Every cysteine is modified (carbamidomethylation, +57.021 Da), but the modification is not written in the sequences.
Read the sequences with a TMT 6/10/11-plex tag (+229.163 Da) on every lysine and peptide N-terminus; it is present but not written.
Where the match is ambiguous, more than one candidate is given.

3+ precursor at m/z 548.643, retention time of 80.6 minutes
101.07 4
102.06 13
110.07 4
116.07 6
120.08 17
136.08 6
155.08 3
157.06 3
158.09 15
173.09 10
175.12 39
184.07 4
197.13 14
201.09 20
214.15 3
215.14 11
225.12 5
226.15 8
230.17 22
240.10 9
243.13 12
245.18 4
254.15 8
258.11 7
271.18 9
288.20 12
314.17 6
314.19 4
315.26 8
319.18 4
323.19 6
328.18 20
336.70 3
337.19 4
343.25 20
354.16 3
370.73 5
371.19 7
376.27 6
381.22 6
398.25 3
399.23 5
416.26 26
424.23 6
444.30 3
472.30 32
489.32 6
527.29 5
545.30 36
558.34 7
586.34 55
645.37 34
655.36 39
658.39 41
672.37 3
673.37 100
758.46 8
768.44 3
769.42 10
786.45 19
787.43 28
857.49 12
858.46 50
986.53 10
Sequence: LENSLAELEQLR
Match probability: 0.99
Share of listed intensity explained: 83% | Bonds covered: 11 of 11 | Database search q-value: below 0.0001 | From protein: Nucleoprotein TPR (Tpr, F6ZDS4) | Position in protein: 657-668 | Precursor neutral mass: 1642.907 Da | Order not fixed by the main ion series: none
Annotated peaks:
101.07 4 imm Q
102.06 13 imm E
110.07 4 ?
116.07 6 ?
120.08 17 ?
136.08 6 ?
155.08 3 ?
157.06 3 ?
158.09 15 y1-NH3
173.09 10 AE-CO internal
175.12 39 y1
184.07 4 ?
197.13 14 ?
201.09 20 AE internal
214.15 3 ?
215.14 11 EL-CO internal
225.12 5 EL-H2O internal
226.15 8 ?
230.17 22 whole tag
240.10 9 EQ-H2O internal
243.13 12 EL internal
245.18 4 ?
254.15 8 ?
258.11 7 EQ internal
271.18 9 y2-NH3
288.20 12 y2
314.17 6 LAE internal
314.19 4 ?
315.26 8 a1
319.18 4 ?
323.19 6 ?
328.18 20 ?
336.70 3 ?
337.19 4 ?
343.25 20 b1
354.16 3 ?
370.73 5 ?
371.19 7 LEQ internal
376.27 6 ?
381.22 6 ?
398.25 3 y3-H2O
399.23 5 y3-NH3
416.26 26 y3
424.23 6 ?
444.30 3 a2
472.30 32 b2
489.32 6 ?
527.29 5 y4-H2O
545.30 36 y4
558.34 7 a3
586.34 55 b3
645.37 34 a4
655.36 39 b4-H2O
658.39 41 y5
672.37 3 ?
673.37 100 b4
758.46 8 a5
768.44 3 b5-H2O
769.42 10 b5-NH3
786.45 19 b5
787.43 28 y6
857.49 12 b6
858.46 50 y7
986.53 10 b7

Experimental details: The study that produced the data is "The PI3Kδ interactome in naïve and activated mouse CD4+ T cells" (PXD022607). Derived from Mus musculus. Recorded for this sample: material: CD4+ T cell blasts; extract: streptavidin affinity purification; mixed: p110δ-AviTag vs control pull-down, unstimulated vs TCR-stimulated. Digestion was done with trypsin. For these measurements the instrument was Q Exactive Plus and fragmentation was done by HCD.